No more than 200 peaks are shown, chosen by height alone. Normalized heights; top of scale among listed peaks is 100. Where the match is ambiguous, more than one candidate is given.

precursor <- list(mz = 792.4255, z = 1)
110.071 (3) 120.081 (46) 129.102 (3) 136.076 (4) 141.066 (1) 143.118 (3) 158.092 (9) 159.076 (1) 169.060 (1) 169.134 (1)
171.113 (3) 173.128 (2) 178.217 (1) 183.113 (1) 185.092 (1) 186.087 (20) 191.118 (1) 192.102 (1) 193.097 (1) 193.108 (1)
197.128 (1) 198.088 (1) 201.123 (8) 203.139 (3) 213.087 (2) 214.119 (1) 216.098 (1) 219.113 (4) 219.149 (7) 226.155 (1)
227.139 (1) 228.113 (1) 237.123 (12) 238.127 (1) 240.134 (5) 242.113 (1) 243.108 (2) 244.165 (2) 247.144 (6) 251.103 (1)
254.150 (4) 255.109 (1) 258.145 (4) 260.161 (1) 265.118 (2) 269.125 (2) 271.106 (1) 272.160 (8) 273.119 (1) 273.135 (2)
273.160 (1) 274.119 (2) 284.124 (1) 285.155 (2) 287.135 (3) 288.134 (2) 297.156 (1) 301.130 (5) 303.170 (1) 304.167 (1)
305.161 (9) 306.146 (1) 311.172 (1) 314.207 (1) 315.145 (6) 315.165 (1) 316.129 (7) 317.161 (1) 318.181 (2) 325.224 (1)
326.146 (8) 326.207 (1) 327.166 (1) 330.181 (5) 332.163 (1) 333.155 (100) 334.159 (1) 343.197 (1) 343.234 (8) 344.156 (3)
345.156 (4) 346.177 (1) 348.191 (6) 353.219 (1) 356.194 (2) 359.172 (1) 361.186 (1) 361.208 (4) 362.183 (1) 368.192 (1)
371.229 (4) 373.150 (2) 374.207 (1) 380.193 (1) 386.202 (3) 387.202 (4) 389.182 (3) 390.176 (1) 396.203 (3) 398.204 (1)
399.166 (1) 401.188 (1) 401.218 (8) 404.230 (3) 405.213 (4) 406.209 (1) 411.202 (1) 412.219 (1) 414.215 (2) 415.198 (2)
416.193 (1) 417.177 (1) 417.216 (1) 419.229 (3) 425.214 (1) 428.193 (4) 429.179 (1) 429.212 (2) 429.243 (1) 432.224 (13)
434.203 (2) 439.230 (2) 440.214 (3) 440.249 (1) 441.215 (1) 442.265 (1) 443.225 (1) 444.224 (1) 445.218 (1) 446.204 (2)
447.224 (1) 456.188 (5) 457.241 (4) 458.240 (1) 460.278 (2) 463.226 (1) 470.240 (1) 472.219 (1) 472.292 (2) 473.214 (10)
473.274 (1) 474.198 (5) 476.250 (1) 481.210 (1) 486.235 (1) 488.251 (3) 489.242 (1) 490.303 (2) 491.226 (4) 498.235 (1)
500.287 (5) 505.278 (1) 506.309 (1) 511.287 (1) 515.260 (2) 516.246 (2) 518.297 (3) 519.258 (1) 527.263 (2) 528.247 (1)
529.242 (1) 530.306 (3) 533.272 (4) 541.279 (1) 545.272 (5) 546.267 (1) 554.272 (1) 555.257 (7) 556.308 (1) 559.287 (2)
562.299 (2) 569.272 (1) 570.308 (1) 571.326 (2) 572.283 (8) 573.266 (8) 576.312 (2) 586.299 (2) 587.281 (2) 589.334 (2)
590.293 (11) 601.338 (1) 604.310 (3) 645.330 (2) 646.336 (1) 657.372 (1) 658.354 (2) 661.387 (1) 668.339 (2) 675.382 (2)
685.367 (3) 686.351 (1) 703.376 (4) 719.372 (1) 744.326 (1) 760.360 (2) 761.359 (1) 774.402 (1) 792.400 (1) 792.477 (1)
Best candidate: NAFVTGIA
Match probability: 99%
Mods: none
Chemical formula: C36H57N9O11
Theoretical neutral mass: 791.4178 Da
Measured neutral mass: 791.418 Da
Peaks accounted for:
ion	m/z
y2	203.139
y3	260.161
y4	361.208
y5	460.278
b2	186.087
b3	333.155
b4	432.224
b5	533.272
b6	590.293
b7	703.376
y4-H2O	343.197
y5-H2O	442.265
y6-H2O	589.334
b4-H2O	414.215
b4-NH3	415.198
b5-H2O	515.260
b5-NH3	516.246
b6-H2O	572.283
b6-NH3	573.266
b7-H2O	685.367
b7-NH3	686.351
a2	158.092
a3	305.161
a4	404.230
a5	505.278
a6	562.299
a7	675.382
internal TG-H2O	141.066
internal GI-CO	143.118
internal TG	159.076
internal GI	171.113
internal VT-CO	173.128
internal VT-H2O	183.113
internal AF-CO	191.118
internal VT	201.123
internal AF	219.113
internal FV-CO	219.149
internal VTG-H2O	240.134
internal FV	247.144
internal TGI-H2O	254.150
internal VTG	258.145
internal TGI	272.160
internal AFV	318.181
internal FVT-H2O	330.181
internal FVT	348.191
internal VTGI	371.229
internal FVTG	405.213
internal AFVT	419.229
F immonium	120.081
b3 isotope	334.159

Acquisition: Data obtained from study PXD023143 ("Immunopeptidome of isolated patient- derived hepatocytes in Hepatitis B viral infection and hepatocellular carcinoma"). Sampled organism(s): Homo sapiens. Sample preparation did not include digestion with a protease. Measured on Orbitrap Fusion Lumos (HCD).